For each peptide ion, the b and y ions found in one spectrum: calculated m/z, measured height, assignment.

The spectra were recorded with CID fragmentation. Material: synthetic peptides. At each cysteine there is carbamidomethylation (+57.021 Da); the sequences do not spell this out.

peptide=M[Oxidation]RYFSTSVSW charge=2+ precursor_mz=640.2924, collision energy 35
[205.097, 18%][y1]  [292.129, 61%][y2]  [304.144, 2%][b2]
[391.198, 4%][y3]  [445.197, 1%][b7++]  [467.207, 3%][b3]
[478.230, 6%][y4]  [494.731, 6%][b8++]  [538.247, 35%][b9++]
[566.775, 1%][y9++]  [579.277, 4%][y5]  [614.276, 14%][b4]
[666.309, 5%][y6]  [701.308, 6%][b5]  [802.355, 11%][b6]
[813.378, 2%][y7]  [889.387, 12%][b7]  [976.441, 3%][y8]
[988.456, 100%][b8]  [1075.488, 46%][b9]

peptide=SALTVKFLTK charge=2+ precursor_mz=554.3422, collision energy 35
[159.076, 1%][b2]  [248.160, 7%][y2]  [272.160, 7%][b3]
[361.245, 4%][y3]  [373.208, 11%][b4]  [418.766, 20%][y7++]
[472.277, 7%][b5]  [475.308, 100%][y8++]  [508.313, 25%][y4]
[510.826, 11%][y9++]  [600.372, 2%][b6]  [636.408, 32%][y5]
[735.476, 38%][y6]  [747.440, 5%][b7]  [836.524, 63%][y7]
[860.524, 13%][b8]  [949.608, 15%][y8]  [961.572, 12%][b9]

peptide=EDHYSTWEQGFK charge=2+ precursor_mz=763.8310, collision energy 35
[294.181, 2%][y2]  [351.203, 9%][y3]  [382.136, 16%][b3]
[479.261, 12%][y4]  [545.199, 15%][b4]  [573.267, 2%][y9++]
[608.304, 16%][y5]  [617.244, 2%][b10++]  [632.231, 13%][b5]
[641.796, 100%][y10++]  [690.778, 5%][b11++]  [699.310, 14%][y11++]
[733.279, 7%][b6]  [794.383, 22%][y6]  [895.431, 28%][y7]
[919.358, 4%][b7]  [982.463, 96%][y8]  [1048.401, 8%][b8]
[1145.526, 53%][y9]  [1176.459, 5%][b9]  [1233.481, 3%][b10]
[1380.549, 7%][b11]

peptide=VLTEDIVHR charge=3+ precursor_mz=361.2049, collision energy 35
[175.119, 4%][y1]  [213.160, 12%][b2]  [262.669, 3%][y4++]
[312.178, 2%][y2]  [320.182, 1%][y5++]  [411.246, 2%][y3]
[435.227, 100%][y7++]  [491.769, 14%][y8++]  [639.357, 1%][y5]

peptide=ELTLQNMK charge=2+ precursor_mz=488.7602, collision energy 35
[147.113, 4%][y1]  [243.134, 9%][b2]  [278.153, 9%][y2]
[344.182, 4%][b3]  [367.697, 52%][y6++]  [392.196, 61%][y3]
[457.266, 2%][b4]  [520.255, 100%][y4]  [633.339, 33%][y5]
[734.387, 37%][y6]

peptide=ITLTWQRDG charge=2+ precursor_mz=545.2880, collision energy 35
[215.139, 11%][b2]  [331.156, 2%][y5++]  [347.167, 11%][y3]
[429.271, 14%][b4]  [438.222, 18%][y7++]  [450.259, 3%][b7++]
[475.226, 31%][y4]  [488.746, 5%][y8++]  [507.772, 100%][b8++]
[615.350, 5%][b5]  [661.305, 37%][y5]  [743.409, 12%][b6]
[762.353, 38%][y6]  [875.437, 40%][y7]  [899.510, 5%][b7]
[976.485, 6%][y8]

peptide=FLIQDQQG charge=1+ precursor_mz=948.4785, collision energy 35
[374.244, 8%][b3]  [447.183, 5%][y4]  [502.302, 27%][b4]
[575.242, 37%][y5]  [617.329, 35%][b5]  [688.326, 36%][y6]
[745.388, 71%][b6]  [873.446, 100%][b7]

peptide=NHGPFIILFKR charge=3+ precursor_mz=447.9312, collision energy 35
[175.119, 9%][y1]  [225.645, 1%][y3++]  [252.109, 20%][b2]
[277.130, 1%][b5++]  [282.187, 13%][y4++]  [303.214, 5%][y2]
[309.131, 2%][b3]  [333.672, 4%][b6++]  [338.729, 15%][y5++]
[390.214, 6%][b7++]  [395.271, 3%][y6++]  [450.282, 4%][y3]
[517.331, 10%][y8++]  [545.842, 100%][y9++]  [553.252, 12%][b5]
[563.366, 37%][y4]  [614.372, 13%][y10++]  [666.336, 27%][b6]
[676.450, 14%][y5]  [779.420, 11%][b7]  [789.535, 2%][y6]